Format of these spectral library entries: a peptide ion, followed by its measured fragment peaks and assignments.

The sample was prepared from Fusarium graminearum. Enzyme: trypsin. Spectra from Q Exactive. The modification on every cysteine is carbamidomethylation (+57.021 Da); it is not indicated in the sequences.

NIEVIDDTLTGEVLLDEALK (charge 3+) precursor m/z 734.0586
200.140 (100) <a2>
801.474 (76) <y7>
688.390 (63) <y6>
228.135 (48) <b2>
357.178 (48) <b3>
1086.607 (46) <y10>
575.306 (44) <y5>
456.247 (39) <b4>
1187.656 (38) <y11>
460.277 (27) <y4>
429.198 (25) <int(LDEA)>
900.544 (24) <y8>
229.119 (23) <int(EV)>
901.565 (21)
316.115 (20) <int(DEA)>
882.416 (18) <b8-H2O>
288.119 (17) <int(TGE)>
183.114 (16)
331.234 (15) <y3>
1029.585 (15) <y9>
342.204 (15) <int(IEV)>
201.123 (14) <int(EV-CO)>
187.072 (14) <int(GE)>
569.334 (12) <b5>
542.281 (12)
900.415 (12)
155.118 (12)
300.121 (11)
427.184 (11)
457.243 (11)
1191.606 (10)
159.077 (10) <int(TG)>
445.193 (10) <int(IDDT)>
260.198 (10) <y2>
655.299 (9)
215.140 (8) <int(TL)>
286.141 (8) <int(GEV)>
442.266 (8) <y4-H2O>
358.176 (8)
229.083 (8)
185.165 (8)
243.135 (7) <int(IE)>
995.503 (7) <b9-H2O>
387.189 (7) <int(TGEV)>
332.110 (7) <int(DDT)>
245.077 (7) <int(DE)>
201.087 (7) <int(EA)>
344.144 (7) <int(IDD)>
1304.694 (6)
314.100 (6) <int(DDT-H2O)>
210.027 (6)
294.183 (6)
211.109 (5) <b2-NH3>
546.243 (5)
673.310 (5)
1090.553 (5)
800.392 (5)
544.263 (5)
439.221 (5) <b4-NH3>
799.371 (5)
1300.741 (5) <y12>
199.181 (5)
827.402 (5)
187.145 (4) <int(TL-CO)>
Confidence in the match: very strong, 99%